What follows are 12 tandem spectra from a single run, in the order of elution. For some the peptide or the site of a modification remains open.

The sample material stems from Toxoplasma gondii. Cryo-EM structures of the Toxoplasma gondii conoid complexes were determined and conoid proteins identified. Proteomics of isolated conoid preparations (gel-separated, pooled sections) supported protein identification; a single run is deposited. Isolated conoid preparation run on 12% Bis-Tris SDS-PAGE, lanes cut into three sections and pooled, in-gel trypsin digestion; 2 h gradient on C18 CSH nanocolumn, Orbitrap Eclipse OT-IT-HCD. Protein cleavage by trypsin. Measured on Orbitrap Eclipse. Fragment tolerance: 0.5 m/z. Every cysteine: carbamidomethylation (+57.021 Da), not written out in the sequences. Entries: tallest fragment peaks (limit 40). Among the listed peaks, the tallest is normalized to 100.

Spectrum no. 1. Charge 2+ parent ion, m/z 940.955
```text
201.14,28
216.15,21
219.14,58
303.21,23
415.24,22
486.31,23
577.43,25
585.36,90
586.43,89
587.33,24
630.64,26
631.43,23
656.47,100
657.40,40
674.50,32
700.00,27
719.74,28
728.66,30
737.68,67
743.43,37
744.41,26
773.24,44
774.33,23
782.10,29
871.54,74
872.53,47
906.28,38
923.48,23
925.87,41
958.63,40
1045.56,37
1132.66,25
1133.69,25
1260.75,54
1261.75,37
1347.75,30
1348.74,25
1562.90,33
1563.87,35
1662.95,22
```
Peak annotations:
y2 +TV: 219.14
b3 +REE: 415.24
b4 +A: 486.31
b5 +V: 585.36
b6 +A: 656.47
b7 +S: 743.43
b8 +Q: 871.54
b9 +S: 958.63
b10 +S: 1045.56
b11 +S: 1132.66
b13 +GA: 1260.75
b14 +S: 1347.75
b14 2+: 674.50
b17 +SGA: 1562.90
b17 2+: 782.10
y2-H2O: 201.14
b6 13C: 657.40
b8 13C: 872.53
b13 13C: 1261.75
b14 13C: 1348.74
b17 13C: 1563.87
Likeliest peptide: REEAVASQSSSGASSGAVTV as its M+1 isotope
Confidence in the match: 99%
Other contenders: nothing close
Formula: C74H126N24O33
Calculated monoisotopic mass: 1878.8919 Da
Bond coverage: 13 of 19
Source protein: Transmembrane protein (TGME49_293410, A0A125YJT2)
Protein positions: 58-77
Organism: Toxoplasma gondii
Residues the ladder does not order: R1-E3, G12-A13, S15-A17, T19-V20

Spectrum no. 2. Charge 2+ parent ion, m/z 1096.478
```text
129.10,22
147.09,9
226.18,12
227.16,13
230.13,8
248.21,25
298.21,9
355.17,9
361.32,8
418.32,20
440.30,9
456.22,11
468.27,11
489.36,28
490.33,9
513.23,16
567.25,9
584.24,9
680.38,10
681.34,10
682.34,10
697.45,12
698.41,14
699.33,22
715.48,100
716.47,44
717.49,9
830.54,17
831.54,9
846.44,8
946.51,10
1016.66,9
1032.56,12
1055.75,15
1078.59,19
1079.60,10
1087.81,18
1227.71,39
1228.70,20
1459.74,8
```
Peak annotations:
y1 +K: 147.09
y2 +T: 248.21
y3 +L: 361.32
y4 +G: 418.32
y5 +A: 489.36
y7 +PE: 715.48
y8 +D: 830.54
y10 +AD: 1016.66
y12 +PN: 1227.71
b12 2+: 681.34
y1-H2O: 129.10
y2-H2O: 230.13
y7-H2O: 697.45
b2-H2O: 226.18
b2-NH3: 227.16
b4-NH3: 456.22
b5-NH3: 584.24
b6-NH3: 699.33
b7-NH3: 846.44
b8-H2O: 946.51
y7-NH3 or b6-H2O: 698.41
y5 13C: 490.33
y7 13C: 716.47
y8 13C: 831.54
y12 13C: 1228.70
Likeliest peptide: QDDNKDM(ox)TPNADDPEAGLTK as its M+1 isotope
Confidence in the match: 99%
Other contenders: nothing close
Formula: C87H139N25O39S
Calculated monoisotopic mass: 2189.9383 Da
Bond coverage: 9 of 19
Source protein: V-type proton ATPase subunit a (TGME49_232830, A0A125YQ93)
Protein positions: 182-201
Organism: Toxoplasma gondii
Residues the ladder does not order: Q1-T8, P9-N10, A11-D12, P14-E15

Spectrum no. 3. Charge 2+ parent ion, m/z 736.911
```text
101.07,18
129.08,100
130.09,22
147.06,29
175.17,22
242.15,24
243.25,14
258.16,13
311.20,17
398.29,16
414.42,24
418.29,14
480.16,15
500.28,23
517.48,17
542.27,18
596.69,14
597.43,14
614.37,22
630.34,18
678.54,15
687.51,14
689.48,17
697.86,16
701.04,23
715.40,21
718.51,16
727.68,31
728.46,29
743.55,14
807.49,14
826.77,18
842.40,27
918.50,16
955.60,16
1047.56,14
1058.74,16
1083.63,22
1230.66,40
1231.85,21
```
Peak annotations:
y1 +K: 147.06
y5: 630.34
y11: 1230.66
b2 +KI: 242.15
b5 +GDQ: 542.27
b8 +QTA: 842.40
b9 +L: 955.60
b10 +Q: 1083.63
y1-H2O: 129.08
y2-H2O: 258.16
y4-NH3: 500.28
a1: 101.07
precursor-H2O 2+: 727.68
y11 13C: 1231.85
Likeliest peptide: KIGDQQTALQLEK as its M+1 isotope
Confidence in the match: 99%
Other contenders: nothing close
Formula: C63H110N18O22
Calculated monoisotopic mass: 1470.8042 Da
Bond coverage: 6 of 12
Source protein: Uncharacterized protein (TGME49_239300, S8GG84)
Protein positions: 649-661
Organism: Toxoplasma gondii
Residues the ladder does not order: K1-I2, G3-Q5, Q6-A8, L11-E12

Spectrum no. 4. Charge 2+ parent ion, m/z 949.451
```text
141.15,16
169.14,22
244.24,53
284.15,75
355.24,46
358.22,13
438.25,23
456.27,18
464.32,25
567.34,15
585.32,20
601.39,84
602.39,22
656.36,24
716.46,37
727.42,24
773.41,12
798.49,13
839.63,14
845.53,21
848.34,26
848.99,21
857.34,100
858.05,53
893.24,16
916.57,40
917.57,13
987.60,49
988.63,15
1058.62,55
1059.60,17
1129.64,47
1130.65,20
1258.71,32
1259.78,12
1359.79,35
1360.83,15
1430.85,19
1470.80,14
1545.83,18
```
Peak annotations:
y2 +PK: 244.24
y4 +GY: 464.32
y5 +H: 601.39
y6 +N(deam): 716.46
y7 +E: 845.53
y8 +A: 916.57
y9 +A: 987.60
y10 +A: 1058.62
y11 +A: 1129.64
y12 +E: 1258.71
y13 +T: 1359.79
y14 +A: 1430.85
y15 +D: 1545.83
y15 2+: 773.41
y17 2+ +PA: 857.34
y18 2+ +A: 893.24
y5 13C: 602.39
y8 13C: 917.57
y9 13C: 988.63
y10 13C: 1059.60
y11 13C: 1130.65
y12 13C: 1259.78
y13 13C: 1360.83
Likeliest peptide: LAPADATEAAAAEN(deam)HGYPK
Confidence in the match: 95%
Other contenders: nothing close
Formula: C82H124N22O30
Calculated monoisotopic mass: 1896.8854 Da
Bond coverage: 15 of 18
Source protein: acid phosphatase (GAP50, A0A125YT84)
Protein positions: 160-178
Organism: Toxoplasma gondii
Residues the ladder does not order: P3-A4, G16-Y17, P18-K19

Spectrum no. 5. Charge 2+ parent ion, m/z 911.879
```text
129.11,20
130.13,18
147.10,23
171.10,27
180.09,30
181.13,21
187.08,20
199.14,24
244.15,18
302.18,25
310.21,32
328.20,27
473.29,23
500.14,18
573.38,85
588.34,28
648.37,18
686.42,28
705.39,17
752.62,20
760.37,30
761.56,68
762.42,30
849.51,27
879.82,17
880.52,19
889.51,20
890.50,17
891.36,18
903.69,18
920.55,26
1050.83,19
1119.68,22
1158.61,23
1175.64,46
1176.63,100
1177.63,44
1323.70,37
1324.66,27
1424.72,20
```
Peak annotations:
y1 +K: 147.10
y2 +Y: 310.21
y3 +Y: 473.29
y4 +D: 588.34
y6 +GD: 760.37
y7 +E: 889.51
y10 +GTQ: 1175.64
b2 +GE: 187.08
b3 +D: 302.18
b5 +PT: 500.14
y1-H2O: 129.11
b7-H2O: 686.42
Likeliest peptide: GEDPTFGTQEGDDYYK as its M+1 isotope
Confidence in the match: 90%
Other contenders: GEDPTFGTQ(deam)EGDDYYK (confidence 10%)
Formula: C79H108N18O32
Calculated monoisotopic mass: 1820.7377 Da
Bond coverage: 10 of 15
Source protein: Uncharacterized protein (TGME49_253600, S8FDP2)
Protein positions: 684-699
Organism: Toxoplasma gondii
Residues the ladder does not order: G1-E2, P4-T5, G7-Q9, G11-D12

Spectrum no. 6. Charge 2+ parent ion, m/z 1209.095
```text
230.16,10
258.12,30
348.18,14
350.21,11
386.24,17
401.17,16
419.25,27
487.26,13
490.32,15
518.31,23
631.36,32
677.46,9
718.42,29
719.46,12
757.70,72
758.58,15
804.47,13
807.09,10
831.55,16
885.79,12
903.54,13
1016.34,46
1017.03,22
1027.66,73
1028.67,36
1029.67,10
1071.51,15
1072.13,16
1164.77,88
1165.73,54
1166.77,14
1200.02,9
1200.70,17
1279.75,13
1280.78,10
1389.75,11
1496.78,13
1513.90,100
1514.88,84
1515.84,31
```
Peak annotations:
y6: 631.36
y7 +S: 718.42
y8 +L: 831.55
y10 +PV: 1027.66
y11 +H: 1164.77
y12 +D: 1279.75
y14 +PH: 1513.90
y14 2+: 757.70
y15 2+ +V: 807.09
y19 2+: 1016.34
b2 +AW: 258.12
b3 +Q: 386.24
b7: 804.47
b8 +V: 903.54
b12: 1389.75
y14-NH3: 1496.78
a2: 230.16
y7 13C: 719.46
y10 13C: 1028.67
y11 13C: 1165.73
y12 13C: 1280.78
y14 13C: 1514.88
Likeliest peptide: AWQPYSAVPHDHPVLSPSGTNR as its M+1 isotope
Confidence in the match: 99%
Other contenders: nothing close
Formula: C108H158N32O32
Calculated monoisotopic mass: 2415.1720 Da
Bond coverage: 10 of 21
Source protein: Protein kinase (TGME49_231070, S8F667)
Protein positions: 18-39
Organism: Toxoplasma gondii
Residues the ladder does not order: A1-W2, P4-A7, P9-H10, P13-V14, P17-R22

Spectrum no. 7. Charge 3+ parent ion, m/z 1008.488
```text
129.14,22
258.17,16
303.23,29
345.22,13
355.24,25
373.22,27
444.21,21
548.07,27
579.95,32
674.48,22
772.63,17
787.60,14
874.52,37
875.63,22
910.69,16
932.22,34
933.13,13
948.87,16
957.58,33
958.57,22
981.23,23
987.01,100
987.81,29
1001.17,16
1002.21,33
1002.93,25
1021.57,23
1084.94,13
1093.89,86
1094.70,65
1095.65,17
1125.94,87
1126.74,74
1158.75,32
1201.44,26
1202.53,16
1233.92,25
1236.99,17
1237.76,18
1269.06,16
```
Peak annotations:
y2 +QR: 303.23
y5 +LEE: 674.48
y7 +SI: 874.52
y8 +M(ox): 1021.57
y9 +H: 1158.75
y9 2+: 579.95
y16 2+: 948.87
y19 2+ +PQE: 1125.94
y22 2+ +ASK: 1269.06
b4: 373.22
b8: 772.63
b19 2+: 1001.17
b4-H2O: 355.24
a4: 345.22
y25 3+ or b18 2+: 932.22
precursor-H2O 3+: 1002.21
y7 13C: 875.63
Likeliest peptide: IDSGIASKPQESETFSSVHM(ox)SILEEQR as its M+2 isotope
Confidence in the match: 80%
Other contenders: IDSGIASKPQ(deam)ESETFSSVHM(ox)SILEEQR as its M+1 isotope (confidence 10%)
Source protein: PH domain-containing protein (TGME49_202120, S8GEJ5)
Protein positions: 561-587
Organism: Toxoplasma gondii

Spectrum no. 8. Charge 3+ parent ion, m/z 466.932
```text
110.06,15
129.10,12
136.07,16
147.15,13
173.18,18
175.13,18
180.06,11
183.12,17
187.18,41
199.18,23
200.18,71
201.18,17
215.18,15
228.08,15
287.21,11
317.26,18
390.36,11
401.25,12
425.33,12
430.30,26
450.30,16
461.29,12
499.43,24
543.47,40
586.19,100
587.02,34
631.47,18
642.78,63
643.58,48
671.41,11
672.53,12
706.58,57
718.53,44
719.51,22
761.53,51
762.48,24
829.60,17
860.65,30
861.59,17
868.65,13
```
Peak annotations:
y1 +R: 175.13
y5 2+: 287.21
y7 +ST: 761.53
y8 +V: 860.65
y12 2+: 642.78
b2-H2O: 183.12
a2: 173.18
b4 or y3: 401.25
H immonium: 110.06
y7 13C: 762.48
y8 13C: 861.59
Likeliest peptide: LSLSHVSTGDLLR as its M+1 isotope
Confidence in the match: 99%
Other contenders: nothing close
Formula: C60H104N18O20
Calculated monoisotopic mass: 1396.7674 Da
Bond coverage: 5 of 12
Source protein: Adenylate kinase superfamily protein (TGME49_258640, S8F768)
Protein positions: 293-305
Organism: Toxoplasma gondii
Residues the ladder does not order: S2-H5, S7-T8, G9-L12

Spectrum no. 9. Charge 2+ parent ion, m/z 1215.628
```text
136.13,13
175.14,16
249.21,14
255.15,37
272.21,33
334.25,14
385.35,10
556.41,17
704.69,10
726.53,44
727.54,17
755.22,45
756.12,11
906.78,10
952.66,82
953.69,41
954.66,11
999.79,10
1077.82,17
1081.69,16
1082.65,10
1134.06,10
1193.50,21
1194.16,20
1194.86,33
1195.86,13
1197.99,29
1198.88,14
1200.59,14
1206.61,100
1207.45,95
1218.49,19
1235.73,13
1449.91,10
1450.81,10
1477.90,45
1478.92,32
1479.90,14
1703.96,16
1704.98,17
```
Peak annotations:
y1 +R: 175.14
y2 +P: 272.21
y3 +L: 385.35
y5 +GN: 556.41
y7 +AV: 726.53
y9 +PE: 952.66
y10 +E: 1081.69
y11 +L: 1194.86
y13 2+ +GR: 704.69
y14 2+ +T: 755.22
y17 2+ +SSE: 906.78
y23 2+: 1134.06
b3 +YLG: 334.25
b13: 1235.73
b15 +LE: 1477.90
b17 +PE: 1703.96
y2-NH3: 255.15
a2: 249.21
a15: 1449.91
precursor-H2O 2+: 1206.61
y7 13C: 727.54
y9 13C: 953.69
y10 13C: 1082.65
y11 13C: 1195.86
b15 13C: 1478.92
b17 13C: 1704.98
Likeliest peptide: YLGAGGVSSETGRLEPEAVGNLPR as its M+1 isotope
Confidence in the match: 99%
Other contenders: nothing close
Formula: C104H169N31O36
Calculated monoisotopic mass: 2428.2347 Da
Bond coverage: 13 of 23
Source protein: Kelch repeat and K+ channel tetramerisation domain containing protein (TGME49_262150, S8F4L7)
Protein positions: 52-75
Organism: Toxoplasma gondii
Residues the ladder does not order: L2-G3, A4-V7, S8-E10, G12-R13, P16-E17, A18-V19, G20-N21

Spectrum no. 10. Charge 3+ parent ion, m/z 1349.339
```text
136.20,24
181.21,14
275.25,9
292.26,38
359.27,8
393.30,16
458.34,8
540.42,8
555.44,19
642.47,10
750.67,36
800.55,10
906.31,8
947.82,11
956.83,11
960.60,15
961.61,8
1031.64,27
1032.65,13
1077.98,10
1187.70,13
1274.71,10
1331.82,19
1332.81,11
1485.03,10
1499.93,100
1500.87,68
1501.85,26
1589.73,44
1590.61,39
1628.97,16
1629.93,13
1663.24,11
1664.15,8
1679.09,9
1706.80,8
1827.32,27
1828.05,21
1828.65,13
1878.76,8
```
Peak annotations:
y3 +SPR: 359.27
y4 +V: 458.34
y5 +P: 555.44
y6 +S: 642.47
y8 +SA: 800.55
y9 +C: 960.60
y10 +A: 1031.64
y12 +GV: 1187.70
y13 +S: 1274.71
y14 +G: 1331.82
y16 +PA: 1499.93
y16 2+: 750.67
y17 +E: 1628.97
y32 2+: 1589.73
y33 2+ +F: 1663.24
y34 2+ +S: 1706.80
y37 2+ +PGS: 1827.32
b2 +YQ: 292.26
b3 +T: 393.30
b2-NH3: 275.25
b38-H2O 2+: 1878.76
Y immonium: 136.20
y9 13C: 961.61
y10 13C: 1032.65
y14 13C: 1332.81
y16 13C: 1500.87
y17 13C: 1629.93
Likeliest peptide: YQTPGSSFPLSATRPVETSPVTLEPAGSGVACSASPVSPR as its M+1 isotope
Confidence in the match: 90%
Other contenders: nothing close
Formula: C175H278N48O60S
Calculated monoisotopic mass: 4043.9899 Da
Bond coverage: 17 of 39
Source protein: Uncharacterized protein (TGME49_235340, S8EWI7)
Protein positions: 104-143
Organism: Toxoplasma gondii
Residues the ladder does not order: Y1-Q2, P4-S6, P9-L23, P25-A26, G29-V30, S33-A34, S38-R40

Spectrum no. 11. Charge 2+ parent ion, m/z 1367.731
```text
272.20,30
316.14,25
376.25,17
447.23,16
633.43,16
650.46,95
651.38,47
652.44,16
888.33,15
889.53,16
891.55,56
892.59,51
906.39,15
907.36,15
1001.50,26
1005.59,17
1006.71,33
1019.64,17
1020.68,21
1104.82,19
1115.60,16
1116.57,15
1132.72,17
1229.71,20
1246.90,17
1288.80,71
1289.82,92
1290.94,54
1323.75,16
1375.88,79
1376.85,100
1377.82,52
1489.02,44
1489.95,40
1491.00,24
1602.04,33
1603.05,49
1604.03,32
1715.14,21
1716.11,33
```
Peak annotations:
y2 +PR: 272.20
y6: 650.46
y9 +PGS: 891.55
y10 +N: 1005.59
y11 +V: 1104.82
y13 +PS: 1288.80
y14 +S: 1375.88
y15 +L: 1489.02
y16 +L: 1602.04
y17 +L: 1715.14
b3 +MPF: 376.25
b4 +A: 447.23
b10: 906.39
b11 +L: 1019.64
b12 +L: 1132.72
y6-NH3: 633.43
b10-H2O: 888.33
b10-NH3: 889.53
b11-H2O: 1001.50
b12-NH3: 1115.60
y6 13C: 651.38
y15 13C: 1489.95
Likeliest peptide: MPFASSGGGNLLLLSPSVNPGSPPAIPR as its M+1 isotope
Confidence in the match: 90%
Other contenders: nothing close
Formula: C122H197N33O36S
Calculated monoisotopic mass: 2732.4320 Da
Bond coverage: 13 of 27
Source protein: Transmembrane protein (TGME49_311230, A0A125YPQ0)
Protein positions: 4084-4111
Organism: Toxoplasma gondii
Residues the ladder does not order: M1-F3, S5-N10, P16-S17, P20-S22, P23-I26, P27-R28

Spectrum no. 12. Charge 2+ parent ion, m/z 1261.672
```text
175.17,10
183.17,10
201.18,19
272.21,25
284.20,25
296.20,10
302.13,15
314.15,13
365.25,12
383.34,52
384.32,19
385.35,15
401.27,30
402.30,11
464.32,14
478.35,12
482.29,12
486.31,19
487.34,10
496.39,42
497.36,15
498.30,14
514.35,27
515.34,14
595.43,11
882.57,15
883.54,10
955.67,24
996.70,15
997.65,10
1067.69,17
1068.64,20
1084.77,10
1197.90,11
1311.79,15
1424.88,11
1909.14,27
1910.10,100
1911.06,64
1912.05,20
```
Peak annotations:
y1 +R: 175.17
y2 +P: 272.21
y3 +L: 385.35
y8: 882.57
y10 +AN(deam): 1068.64
y12 +NE: 1311.79
y13 +L: 1424.88
y17: 1910.10
b2 +SL: 201.18
b3 +T: 302.13
b4 +V: 401.27
b5 +L: 514.35
b2-H2O: 183.17
b3-H2O: 284.20
b4-H2O: 383.34
b5-H2O: 496.39
b6-H2O: 595.43
a5: 486.31
y17 2+ or a9: 955.67
b4-H2O 13C: 384.32
b4 13C: 402.30
b5-H2O 13C: 497.36
y8 13C: 883.54
y17 13C: 1911.06
Likeliest peptide: SLTVLVPLCDLNEAN(deam)GPTELLPR
Confidence in the match: 85%
Other contenders: nothing close
Formula: C110H184N28O37S
Calculated monoisotopic mass: 2521.3098 Da
Bond coverage: 12 of 22
Source protein: Phytanoyl-CoA dioxygenase (PhyH) superfamily protein (TGME49_313970, S8EXT4)
Protein positions: 763-785
Organism: Toxoplasma gondii
Residues the ladder does not order: S1-L2, P7-D10, N12-E13, A14-N15, G16-L20